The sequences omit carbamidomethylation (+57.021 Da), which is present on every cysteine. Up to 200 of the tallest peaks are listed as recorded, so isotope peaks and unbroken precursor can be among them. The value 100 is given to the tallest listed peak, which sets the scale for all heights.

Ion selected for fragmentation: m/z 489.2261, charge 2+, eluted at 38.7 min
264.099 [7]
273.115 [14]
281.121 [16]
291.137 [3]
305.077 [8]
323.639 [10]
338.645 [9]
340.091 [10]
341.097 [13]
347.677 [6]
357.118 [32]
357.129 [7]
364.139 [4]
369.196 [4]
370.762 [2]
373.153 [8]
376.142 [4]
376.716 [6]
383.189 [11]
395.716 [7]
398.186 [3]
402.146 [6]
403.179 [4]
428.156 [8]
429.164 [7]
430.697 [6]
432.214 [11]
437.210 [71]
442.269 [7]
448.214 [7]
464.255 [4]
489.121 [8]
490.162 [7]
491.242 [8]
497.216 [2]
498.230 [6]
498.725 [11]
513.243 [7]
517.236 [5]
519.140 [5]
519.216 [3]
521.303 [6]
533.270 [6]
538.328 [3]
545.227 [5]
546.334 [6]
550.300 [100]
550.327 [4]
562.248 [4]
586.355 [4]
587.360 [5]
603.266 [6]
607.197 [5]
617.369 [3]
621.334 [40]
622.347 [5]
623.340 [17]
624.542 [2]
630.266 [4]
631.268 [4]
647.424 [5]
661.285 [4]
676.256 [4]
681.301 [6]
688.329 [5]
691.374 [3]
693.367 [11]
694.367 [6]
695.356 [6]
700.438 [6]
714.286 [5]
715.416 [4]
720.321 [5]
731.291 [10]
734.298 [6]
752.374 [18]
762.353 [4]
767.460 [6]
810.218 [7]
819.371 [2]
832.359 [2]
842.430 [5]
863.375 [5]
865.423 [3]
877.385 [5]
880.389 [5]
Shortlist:
  [-17.0265]-QNMALFDR | 98%
Modified residues: cyclisation to pyroglutamate on the N-terminus | Backbone bonds with an ion: 4 of 7 | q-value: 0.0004
Fragment ions:
437.21 y3
550.30 y4
621.33 y5
752.37 y6
357.12 b3
428.16 b4
273.12 y2-NH3
533.27 y4-NH3
340.09 b3-NH3

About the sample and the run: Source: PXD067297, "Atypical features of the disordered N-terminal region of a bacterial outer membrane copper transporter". Organism of origin: Caulobacter vibrioides NA1000. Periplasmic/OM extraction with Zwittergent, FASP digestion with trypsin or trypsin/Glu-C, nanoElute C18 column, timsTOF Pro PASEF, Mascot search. Digestion protease: trypsin. Instrument of acquisition: timsTOF Pro.